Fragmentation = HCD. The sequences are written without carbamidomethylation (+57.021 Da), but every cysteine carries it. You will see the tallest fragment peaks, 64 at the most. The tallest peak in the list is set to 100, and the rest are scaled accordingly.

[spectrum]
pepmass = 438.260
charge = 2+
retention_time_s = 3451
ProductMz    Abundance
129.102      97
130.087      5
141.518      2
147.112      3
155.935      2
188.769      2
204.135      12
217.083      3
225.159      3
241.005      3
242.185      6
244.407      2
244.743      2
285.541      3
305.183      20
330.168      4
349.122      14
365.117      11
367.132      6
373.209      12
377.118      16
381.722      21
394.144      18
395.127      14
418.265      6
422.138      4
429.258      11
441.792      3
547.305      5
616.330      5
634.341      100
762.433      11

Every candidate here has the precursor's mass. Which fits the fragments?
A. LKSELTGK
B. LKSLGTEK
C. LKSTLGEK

Best fit: A

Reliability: 90%
Peaks accounted for:
y1 +K 147.112
y2 +G 204.135
y3 +T 305.183
y4 +L 418.265
y5 +E 547.305
y6 +S 634.341
y7 +K 762.433
y7 2+ 381.722
b2 +LK 242.185
y1-H2O 129.102
y1-NH3 130.087
y6-H2O 616.330
y7-NH3 2+ 373.209
b2-NH3 225.159
parent-H2O 2+ 429.258
int(SE) 217.083
int(SEL) 330.168